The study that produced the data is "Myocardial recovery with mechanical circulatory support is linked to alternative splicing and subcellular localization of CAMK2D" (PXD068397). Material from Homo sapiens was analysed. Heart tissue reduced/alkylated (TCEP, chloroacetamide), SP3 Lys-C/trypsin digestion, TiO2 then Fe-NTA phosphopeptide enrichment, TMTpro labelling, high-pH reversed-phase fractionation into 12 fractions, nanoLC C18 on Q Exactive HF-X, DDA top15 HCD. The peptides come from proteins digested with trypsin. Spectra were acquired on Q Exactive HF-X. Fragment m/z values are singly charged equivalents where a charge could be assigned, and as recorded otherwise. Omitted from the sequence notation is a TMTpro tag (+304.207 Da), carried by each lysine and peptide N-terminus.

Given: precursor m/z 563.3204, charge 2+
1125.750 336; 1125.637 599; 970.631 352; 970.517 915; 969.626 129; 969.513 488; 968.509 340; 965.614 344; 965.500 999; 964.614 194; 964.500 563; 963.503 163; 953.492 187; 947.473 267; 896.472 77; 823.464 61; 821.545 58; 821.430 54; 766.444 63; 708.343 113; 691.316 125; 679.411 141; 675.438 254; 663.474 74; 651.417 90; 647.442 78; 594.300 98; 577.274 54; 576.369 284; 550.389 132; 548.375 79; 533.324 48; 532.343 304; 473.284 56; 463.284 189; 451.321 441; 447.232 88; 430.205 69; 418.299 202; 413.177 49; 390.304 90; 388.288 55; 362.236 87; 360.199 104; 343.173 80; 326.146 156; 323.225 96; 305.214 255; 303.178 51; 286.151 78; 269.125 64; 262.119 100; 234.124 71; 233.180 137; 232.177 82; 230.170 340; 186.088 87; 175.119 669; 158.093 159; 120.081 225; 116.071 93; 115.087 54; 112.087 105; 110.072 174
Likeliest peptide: LNFSGQR
Est. probability: 99%
Modifications: only the fixed ones
Formula: C43[13C]7H81N13[15N]2O14
Calculated monoisotopic mass: 1124.6263 Da
Mass error: -0.0 ppm
Matched intensity: 30%
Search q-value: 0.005
Measured neutral mass: 1124.626 Da
Peak assignments: 175.119 [y1 +R], 303.178 [y2 +Q], 360.199 [y3 +G], 447.232 [y4 +S], 594.300 [y5 +F], 708.343 [y6 +N], 418.299 [b1 +L], 532.343 [b2 +N], 679.411 [b3 +F], 766.444 [b4 +S], 823.464 [b5 +G], 158.093 [y1-17], 286.151 [y2-17], 343.173 [y3-17], 430.205 [y4-17], 577.274 [y5-17], 691.316 [y6-17], 390.304 [a1], 651.417 [a3], 1125.637 [precursor], 112.087 [imm R-17], 120.081 [imm F], 305.214 [intact tag]